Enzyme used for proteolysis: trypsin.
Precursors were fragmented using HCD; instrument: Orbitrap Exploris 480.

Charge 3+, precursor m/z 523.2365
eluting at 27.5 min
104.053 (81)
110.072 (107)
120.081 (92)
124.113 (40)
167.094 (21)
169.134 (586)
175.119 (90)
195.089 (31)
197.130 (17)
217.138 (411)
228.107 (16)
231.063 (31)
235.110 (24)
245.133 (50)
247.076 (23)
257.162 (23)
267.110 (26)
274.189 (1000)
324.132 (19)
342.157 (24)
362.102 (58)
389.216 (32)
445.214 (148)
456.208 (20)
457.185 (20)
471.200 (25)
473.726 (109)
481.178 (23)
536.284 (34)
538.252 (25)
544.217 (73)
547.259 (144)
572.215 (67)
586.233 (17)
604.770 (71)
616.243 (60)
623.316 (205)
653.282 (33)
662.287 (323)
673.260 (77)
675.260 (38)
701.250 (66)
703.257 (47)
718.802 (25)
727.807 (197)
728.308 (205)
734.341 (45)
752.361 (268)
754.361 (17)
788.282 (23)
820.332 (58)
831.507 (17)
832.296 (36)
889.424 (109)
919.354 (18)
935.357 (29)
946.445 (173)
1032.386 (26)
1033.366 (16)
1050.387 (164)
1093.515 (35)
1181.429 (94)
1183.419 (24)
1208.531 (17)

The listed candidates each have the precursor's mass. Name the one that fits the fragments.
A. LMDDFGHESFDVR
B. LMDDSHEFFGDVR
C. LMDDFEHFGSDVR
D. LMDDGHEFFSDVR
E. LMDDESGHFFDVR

The answer is A. b and y ion matches: 17 for A, 10 for B, 12 for C, 11 for D and 11 for E.

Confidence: 99%
Fragment ions: imm. M (104.05), imm. H (110.07), imm. F (120.08), GH-CO internal (167.09), y1 (175.12), GH internal (195.09), a2 (217.14), DD internal (231.06), SF internal (235.11), b2 (245.13), MD internal (247.08), y2-NH3 (257.16), HE internal (267.11), y2 (274.19), GHE internal (324.13), FGH internal (342.16), MDD internal (362.10), y3 (389.22), y7²⁺ (445.21), DFGH internal (457.19), FGHE internal (471.20), y8²⁺ (473.73), y4 (536.28), y9-H2O²⁺ (538.25), y9²⁺ (547.26), y10²⁺ (604.77), y5 (623.32), y11-H2O²⁺ (653.28), y11²⁺ (662.29), y12-H2O²⁺ (718.80), y12²⁺ (727.81), y12²⁺ isotope (728.31), y6 (752.36), y7 (889.42), y8 (946.45), y9 (1093.52), y10 (1208.53)